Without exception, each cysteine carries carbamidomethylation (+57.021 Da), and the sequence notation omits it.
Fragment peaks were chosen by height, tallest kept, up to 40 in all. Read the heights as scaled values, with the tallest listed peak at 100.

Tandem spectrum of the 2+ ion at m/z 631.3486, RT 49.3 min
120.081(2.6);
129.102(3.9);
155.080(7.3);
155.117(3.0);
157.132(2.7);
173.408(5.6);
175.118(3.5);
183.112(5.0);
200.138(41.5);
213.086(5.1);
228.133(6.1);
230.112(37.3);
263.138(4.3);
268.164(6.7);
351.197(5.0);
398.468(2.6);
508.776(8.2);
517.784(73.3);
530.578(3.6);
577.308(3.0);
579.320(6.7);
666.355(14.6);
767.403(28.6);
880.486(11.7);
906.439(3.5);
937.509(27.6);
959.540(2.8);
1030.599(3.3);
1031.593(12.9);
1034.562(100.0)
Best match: NIPGLTSYIQR
P(correct): 99%
Modifications: none | Molecular formula: C56H92N16O17 | Backbone bonds with an ion: 7 of 10 | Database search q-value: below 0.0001 | Protein: Peptidase M20 dimerisation domain-containing protein (FEAC_27960, A0A0D8FQP2) | Position in protein: 58-68 | Protein's organism: Ferrimicrobium acidiphilum | Measured neutral mass: 1260.683 Da | Order taken from the database: N1-I2, Y8-Q10
Assigned peaks:
155.080,internal PG
175.118,y1
200.138,a2
228.133,b2
268.164,internal IPG
508.776,y9-H2O^2
517.784,y9^2
579.320,y4
666.355,y5
767.403,y6
880.486,y7
937.509,y8
1034.562,y9

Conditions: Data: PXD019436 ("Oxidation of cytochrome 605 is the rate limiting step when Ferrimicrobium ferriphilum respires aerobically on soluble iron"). The specimen is from Ferrimicrobium acidiphilum DSM 19497. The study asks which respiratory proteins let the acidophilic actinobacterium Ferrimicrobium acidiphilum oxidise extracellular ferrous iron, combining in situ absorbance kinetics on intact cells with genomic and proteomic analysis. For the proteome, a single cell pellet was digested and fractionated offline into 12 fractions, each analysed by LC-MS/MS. The sample: strain: DSM 19497; material: cells. Proteolysis was carried out with trypsin. Recorded with HCD fragmentation (instrument: Orbitrap Fusion).